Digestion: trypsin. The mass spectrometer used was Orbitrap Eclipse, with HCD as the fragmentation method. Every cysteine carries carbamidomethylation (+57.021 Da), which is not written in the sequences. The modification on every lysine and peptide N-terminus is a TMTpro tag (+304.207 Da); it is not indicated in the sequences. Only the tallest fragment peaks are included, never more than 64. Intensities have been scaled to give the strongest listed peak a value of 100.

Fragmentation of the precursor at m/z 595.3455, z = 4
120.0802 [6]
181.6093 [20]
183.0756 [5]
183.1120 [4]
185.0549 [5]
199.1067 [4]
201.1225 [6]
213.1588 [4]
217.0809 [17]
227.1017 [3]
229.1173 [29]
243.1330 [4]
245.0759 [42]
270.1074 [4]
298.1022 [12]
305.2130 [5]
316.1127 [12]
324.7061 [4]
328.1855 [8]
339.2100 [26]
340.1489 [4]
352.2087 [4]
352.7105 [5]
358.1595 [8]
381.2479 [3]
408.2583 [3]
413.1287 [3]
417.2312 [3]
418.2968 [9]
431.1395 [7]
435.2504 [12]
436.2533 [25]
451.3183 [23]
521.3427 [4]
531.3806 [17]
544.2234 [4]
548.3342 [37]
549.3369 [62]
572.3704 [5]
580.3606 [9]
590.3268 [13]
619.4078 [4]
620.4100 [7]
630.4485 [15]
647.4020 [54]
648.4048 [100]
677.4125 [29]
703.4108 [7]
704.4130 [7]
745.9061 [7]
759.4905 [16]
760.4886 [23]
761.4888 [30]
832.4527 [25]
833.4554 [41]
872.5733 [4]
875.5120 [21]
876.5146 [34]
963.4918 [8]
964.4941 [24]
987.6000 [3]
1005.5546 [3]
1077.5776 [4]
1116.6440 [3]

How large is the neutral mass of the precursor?
That works out to 2377.353 Da: (m/z − 1.00728) × 4.

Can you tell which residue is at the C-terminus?
Lysine (K)

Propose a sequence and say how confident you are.
- ILVELDETSQGLVPEK (secure)

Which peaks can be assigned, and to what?
305.2130,cleaved tag
339.2100,y3(2+)
418.2968,b1
451.3183,y1
531.3806,b2
580.3606,y2
630.4485,b3
677.4125,y3
759.4905,b4
872.5733,b5
987.6000,b6
1116.6440,b7

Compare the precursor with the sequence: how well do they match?
By calculation the m/z is 595.3473, which means an error of -3.0 ppm.

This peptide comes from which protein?
Disks large-associated protein 5 (DLGAP5, Q15398), residues 59 to 74.